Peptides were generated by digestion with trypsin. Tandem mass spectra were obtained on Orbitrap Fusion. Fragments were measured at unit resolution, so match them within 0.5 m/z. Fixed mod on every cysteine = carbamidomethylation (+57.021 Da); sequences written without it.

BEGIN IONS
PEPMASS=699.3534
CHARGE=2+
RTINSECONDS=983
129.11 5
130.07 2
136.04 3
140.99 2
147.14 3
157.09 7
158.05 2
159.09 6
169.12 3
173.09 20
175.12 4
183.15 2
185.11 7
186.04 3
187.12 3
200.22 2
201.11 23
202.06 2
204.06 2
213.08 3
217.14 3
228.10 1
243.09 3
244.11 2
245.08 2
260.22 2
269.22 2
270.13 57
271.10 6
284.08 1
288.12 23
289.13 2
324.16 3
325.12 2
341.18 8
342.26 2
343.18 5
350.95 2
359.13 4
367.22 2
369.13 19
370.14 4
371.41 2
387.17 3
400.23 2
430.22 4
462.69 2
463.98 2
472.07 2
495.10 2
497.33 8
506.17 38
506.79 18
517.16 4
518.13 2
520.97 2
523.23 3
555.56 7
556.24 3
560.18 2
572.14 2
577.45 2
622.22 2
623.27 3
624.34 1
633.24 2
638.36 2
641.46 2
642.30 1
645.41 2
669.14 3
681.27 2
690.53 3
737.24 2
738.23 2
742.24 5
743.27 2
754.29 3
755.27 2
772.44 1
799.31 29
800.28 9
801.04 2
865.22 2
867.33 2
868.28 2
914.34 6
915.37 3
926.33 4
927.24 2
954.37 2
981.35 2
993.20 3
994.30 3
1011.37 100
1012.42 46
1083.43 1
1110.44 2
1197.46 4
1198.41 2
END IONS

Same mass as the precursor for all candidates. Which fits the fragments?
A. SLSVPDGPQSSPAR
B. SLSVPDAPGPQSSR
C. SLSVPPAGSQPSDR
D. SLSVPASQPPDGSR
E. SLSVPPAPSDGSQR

Candidate A.

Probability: 99%
Fragment ions:
1011.37  y_10
270.13  b_3-H2O
1012.42  y_10 M+1
506.17  y_10++
799.31  y_8
201.11  b_2
288.12  b_3
173.09  a_2
369.13  b_4-H2O
800.28  y_8 M+1
497.33  y_10-H2O++
157.09  y_1-H2O
914.34  y_9
742.24  y_7
343.18  y_3
517.16  y_5
359.13  a_4
1197.46  y_12
430.22  y_4
175.12  y_1
915.37  y_9 M+1
387.17  b_4
1198.41  y_12 M+1
1110.44  y_11
260.22  a_3
518.13  y_5 M+1
743.27  y_7 M+1